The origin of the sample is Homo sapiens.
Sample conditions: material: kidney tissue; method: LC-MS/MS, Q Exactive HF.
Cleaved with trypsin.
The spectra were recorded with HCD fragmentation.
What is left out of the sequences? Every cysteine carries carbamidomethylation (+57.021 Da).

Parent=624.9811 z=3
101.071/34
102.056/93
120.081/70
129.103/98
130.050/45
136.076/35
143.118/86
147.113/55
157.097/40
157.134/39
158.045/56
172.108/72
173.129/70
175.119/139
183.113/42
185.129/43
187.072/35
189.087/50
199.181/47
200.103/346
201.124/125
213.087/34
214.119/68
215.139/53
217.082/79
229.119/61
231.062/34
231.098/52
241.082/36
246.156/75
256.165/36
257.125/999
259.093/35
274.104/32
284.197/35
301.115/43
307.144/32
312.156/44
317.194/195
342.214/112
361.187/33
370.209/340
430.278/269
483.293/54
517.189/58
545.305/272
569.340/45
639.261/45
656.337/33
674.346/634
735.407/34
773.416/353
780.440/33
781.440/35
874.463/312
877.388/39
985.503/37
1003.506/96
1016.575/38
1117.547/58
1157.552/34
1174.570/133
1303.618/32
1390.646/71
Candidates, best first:
1. [+43.0058]-GVGIISEGNETVEDIAAR, 0.99
Modifications: carbamylation on the N-terminus | Elemental formula: C77H129N23O31 | Calculated monoisotopic mass: 1871.9225 Da | Matched intensity: 84% | Cleavages seen: 16 of 17 | Neutral mass: 1871.921 Da | Residues whose order the peaks leave open: G1-V2
Fragment matches: {"immonium E": 102.06, "VG-CO internal": 129.10, "VG internal": 157.10, "IA-CO internal": 157.13, "a2": 172.11, "IS-CO internal": 173.13, "y1": 175.12, "IS-H2O internal": 183.11, "IA internal": 185.13, "EG internal": 187.07, "SE-CO internal": 189.09, "b2": 200.10, "IS internal": 201.12, "ET-H2O internal": 213.09, "SE internal": 217.08, "VE internal": 229.12, "ET internal": 231.10, "y2": 246.16, "IAA internal": 256.17, "b3": 257.13, "SEG internal": 274.10, "GII internal": 284.20, "EGN internal": 301.12, "y3": 317.19, "a4": 342.21, "b4": 370.21, "y4": 430.28, "b5": 483.29, "y5": 545.31, "y6-H2O": 656.34, "y6": 674.35, "y7": 773.42, "y8": 874.46, "y9-H2O": 985.50, "y9": 1003.51, "y10": 1117.55, "y11-NH3": 1157.55, "y11": 1174.57, "y12": 1303.62, "y13": 1390.65}